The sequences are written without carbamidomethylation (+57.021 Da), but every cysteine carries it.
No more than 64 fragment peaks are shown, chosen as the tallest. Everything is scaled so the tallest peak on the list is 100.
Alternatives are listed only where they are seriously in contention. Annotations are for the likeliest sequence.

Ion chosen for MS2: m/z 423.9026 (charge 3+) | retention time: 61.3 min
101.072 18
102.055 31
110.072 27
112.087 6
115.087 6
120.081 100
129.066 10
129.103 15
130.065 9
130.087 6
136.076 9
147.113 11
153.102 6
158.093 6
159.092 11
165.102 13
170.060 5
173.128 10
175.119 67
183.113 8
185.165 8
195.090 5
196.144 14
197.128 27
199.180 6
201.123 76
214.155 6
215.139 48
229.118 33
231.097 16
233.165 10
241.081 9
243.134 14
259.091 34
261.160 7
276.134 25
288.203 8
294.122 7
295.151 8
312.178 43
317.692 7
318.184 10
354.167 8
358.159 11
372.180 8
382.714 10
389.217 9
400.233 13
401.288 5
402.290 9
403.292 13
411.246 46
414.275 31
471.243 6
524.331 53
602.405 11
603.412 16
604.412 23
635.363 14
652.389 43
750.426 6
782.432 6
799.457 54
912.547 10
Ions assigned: 175.119 y1 +R, 312.178 y2 +H, 411.246 y3 +V, 524.331 y4 +L, 652.389 y5 +Q, 799.457 y6 +F, 400.233 y6++, 912.547 y7 +I, 229.118 b2 +VE, 358.159 b3 +E, 471.243 b4 +I, 158.093 y1-NH3, 295.151 y2-NH3, 635.363 y5-NH3, 318.184 y5-NH3++, 782.432 y6-NH3, 201.123 a2, 215.139 internal-EI-CO, 231.097 internal-EE-CO, 233.165 internal-IF-CO, 241.081 internal-EE-H2O, 243.134 internal-EI, 259.091 internal-EE, 261.160 internal-IF, 276.134 internal-FQ, 354.167 internal-EEI-H2O, 372.180 internal-EEI, 389.217 internal-IFQ, 101.072 imm Q, 102.055 imm E, 110.072 imm H, 112.087 imm R-NH3, 120.081 imm F
Likeliest peptide: VEEIFQLVHR [near certain, 99%]
PTMs: none | Monoisotopic mass: 1268.6877 Da | Precursor mass error: -1.4 ppm | Intensity explained: 72% | Bond coverage: 8 of 9 | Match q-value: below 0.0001 | Protein's organism: Myxococcus xanthus | Measured neutral mass: 1268.686 Da | Order taken from the database: V1-E2

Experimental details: Sample from Myxococcus xanthus DK 1622. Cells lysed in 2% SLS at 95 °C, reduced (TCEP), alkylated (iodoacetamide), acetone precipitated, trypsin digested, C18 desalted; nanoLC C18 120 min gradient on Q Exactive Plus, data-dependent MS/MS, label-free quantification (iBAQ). Conditions of this sample: strain: DK1622 derivative. Proteins were digested with trypsin.